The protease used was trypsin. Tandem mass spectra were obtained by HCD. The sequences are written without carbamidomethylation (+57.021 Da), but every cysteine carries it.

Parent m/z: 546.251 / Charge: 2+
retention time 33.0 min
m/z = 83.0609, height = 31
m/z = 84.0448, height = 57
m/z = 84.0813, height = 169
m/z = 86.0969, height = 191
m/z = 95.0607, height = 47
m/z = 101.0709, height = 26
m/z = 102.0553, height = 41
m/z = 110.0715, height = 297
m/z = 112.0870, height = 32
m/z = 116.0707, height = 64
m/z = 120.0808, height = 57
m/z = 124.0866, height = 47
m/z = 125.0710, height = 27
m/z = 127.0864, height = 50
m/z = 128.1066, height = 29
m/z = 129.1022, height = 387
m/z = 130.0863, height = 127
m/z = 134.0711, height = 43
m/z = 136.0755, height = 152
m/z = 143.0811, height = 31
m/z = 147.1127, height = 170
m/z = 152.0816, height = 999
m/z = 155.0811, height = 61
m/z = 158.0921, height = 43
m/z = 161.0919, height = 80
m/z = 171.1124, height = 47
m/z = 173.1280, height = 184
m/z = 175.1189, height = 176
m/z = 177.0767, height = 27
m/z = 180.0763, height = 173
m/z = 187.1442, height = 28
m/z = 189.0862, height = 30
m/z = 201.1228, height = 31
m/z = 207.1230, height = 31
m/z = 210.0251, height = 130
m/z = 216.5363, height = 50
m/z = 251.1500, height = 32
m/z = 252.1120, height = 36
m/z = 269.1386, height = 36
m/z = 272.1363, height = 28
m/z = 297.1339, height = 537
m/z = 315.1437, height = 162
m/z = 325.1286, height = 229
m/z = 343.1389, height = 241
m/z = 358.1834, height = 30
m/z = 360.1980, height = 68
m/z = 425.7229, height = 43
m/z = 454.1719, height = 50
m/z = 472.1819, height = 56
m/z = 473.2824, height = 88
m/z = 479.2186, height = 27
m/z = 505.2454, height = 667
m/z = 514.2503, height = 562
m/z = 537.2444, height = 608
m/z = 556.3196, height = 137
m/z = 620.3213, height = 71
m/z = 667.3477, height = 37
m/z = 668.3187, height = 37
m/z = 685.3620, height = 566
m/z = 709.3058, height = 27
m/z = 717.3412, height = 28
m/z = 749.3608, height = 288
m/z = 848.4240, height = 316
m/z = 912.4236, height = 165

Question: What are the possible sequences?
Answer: [Acetyl]-HYEM[Oxidation]LANR (confidence 90%)

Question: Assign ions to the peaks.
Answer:
mz,ion
84.0448,imm(E-H2O)
86.0969,imm(L/I)
102.0553,imm(E)
110.0715,imm(H)
112.0870,imm(R-NH3)
136.0755,imm(Y)
152.0816,a1
158.0921,y1-NH3
175.1189,y1
180.0763,b1
272.1363,y2-NH3
315.1437,a2
325.1286,b2-H2O
343.1389,b2
360.1980,y3
454.1719,b3-H2O
472.1819,b3
473.2824,y4
514.2503,p-CH4SO(2+)
537.2444,p-H2O(2+)
556.3196,y5-CH4SO
620.3213,y5
685.3620,y6-CH4SO
749.3608,y6
848.4240,y7-CH4SO
912.4236,y7

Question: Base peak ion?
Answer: m/z 152.0816, ion a1, the first residue (H), charge 1+, minus CO.